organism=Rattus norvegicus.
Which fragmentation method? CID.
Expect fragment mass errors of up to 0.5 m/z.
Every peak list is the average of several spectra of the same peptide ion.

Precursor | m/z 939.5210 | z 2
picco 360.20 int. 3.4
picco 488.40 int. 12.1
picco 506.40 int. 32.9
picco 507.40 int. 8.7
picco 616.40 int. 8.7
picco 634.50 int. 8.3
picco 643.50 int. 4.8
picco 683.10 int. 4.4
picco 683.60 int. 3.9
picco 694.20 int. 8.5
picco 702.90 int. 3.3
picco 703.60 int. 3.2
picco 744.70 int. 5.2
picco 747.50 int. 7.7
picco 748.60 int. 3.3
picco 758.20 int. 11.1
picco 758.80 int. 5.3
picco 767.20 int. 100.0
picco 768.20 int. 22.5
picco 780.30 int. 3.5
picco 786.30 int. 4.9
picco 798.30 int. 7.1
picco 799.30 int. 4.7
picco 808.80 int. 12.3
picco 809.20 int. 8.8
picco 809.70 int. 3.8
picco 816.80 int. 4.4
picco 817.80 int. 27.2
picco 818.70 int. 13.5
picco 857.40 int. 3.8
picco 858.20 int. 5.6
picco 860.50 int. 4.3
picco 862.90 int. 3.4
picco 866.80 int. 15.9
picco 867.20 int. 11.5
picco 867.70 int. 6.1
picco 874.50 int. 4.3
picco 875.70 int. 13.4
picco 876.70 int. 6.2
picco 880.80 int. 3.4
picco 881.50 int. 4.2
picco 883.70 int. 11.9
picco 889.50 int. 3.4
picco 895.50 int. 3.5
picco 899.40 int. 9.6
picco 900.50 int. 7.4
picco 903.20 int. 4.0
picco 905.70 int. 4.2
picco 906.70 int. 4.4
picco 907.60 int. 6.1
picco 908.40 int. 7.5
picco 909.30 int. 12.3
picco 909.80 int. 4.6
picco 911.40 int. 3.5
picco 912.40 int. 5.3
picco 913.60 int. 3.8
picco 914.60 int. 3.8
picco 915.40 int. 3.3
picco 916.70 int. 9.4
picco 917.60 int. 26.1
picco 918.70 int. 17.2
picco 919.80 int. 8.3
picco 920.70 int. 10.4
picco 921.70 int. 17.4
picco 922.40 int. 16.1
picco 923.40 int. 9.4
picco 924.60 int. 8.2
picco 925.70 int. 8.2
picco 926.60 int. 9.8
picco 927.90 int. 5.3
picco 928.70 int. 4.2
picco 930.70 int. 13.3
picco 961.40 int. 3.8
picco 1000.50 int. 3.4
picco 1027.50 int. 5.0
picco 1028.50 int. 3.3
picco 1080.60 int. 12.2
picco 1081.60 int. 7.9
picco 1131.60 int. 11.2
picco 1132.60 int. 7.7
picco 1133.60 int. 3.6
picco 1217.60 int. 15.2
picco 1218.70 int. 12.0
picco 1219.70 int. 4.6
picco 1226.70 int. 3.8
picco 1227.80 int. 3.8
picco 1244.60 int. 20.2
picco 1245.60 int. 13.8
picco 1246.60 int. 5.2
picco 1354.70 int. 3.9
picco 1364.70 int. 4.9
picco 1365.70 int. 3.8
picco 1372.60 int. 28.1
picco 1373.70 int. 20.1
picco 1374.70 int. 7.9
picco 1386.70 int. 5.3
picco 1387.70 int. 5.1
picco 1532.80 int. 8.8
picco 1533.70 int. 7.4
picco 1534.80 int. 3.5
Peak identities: 506.40 y4, 507.40 y4 M+1, 616.40 y5-18, 634.50 y5, 747.50 y6, 748.60 y6 M+1, 767.20 y13(2+), 780.30 b7-18, 798.30 b7, 799.30 b7 M+1, 817.80 y14(2+), 860.50 y7, 917.60 y8, 918.70 y8 M+1, 930.70 prec-18(2+), 961.40 b8, 1000.50 b9-18, 1080.60 y9, 1081.60 y9 M+1, 1131.60 b10, 1132.60 b10 M+1, 1217.60 y10, 1218.70 y10 M+1, 1226.70 b11-18, 1244.60 b11, 1245.60 b11 M+1, 1354.70 b12-18, 1364.70 y11, 1365.70 y11 M+1, 1372.60 b12, 1373.70 b12 M+1, 1532.80 y13, 1533.70 y13 M+1
Match: MLTPAFHYGILKPYVK, very high
Modified residues: none
Chemical formula: C92H140N20O20S
Explained intensity: 50%
Backbone bonds with an ion: 10 of 15
Protein match: Cytochrome P450 4A14 (Cyp4a14, P20817)
Residues: 142-157
Residues whose order the peaks leave open: M1-L2, P4-A5, P13-K16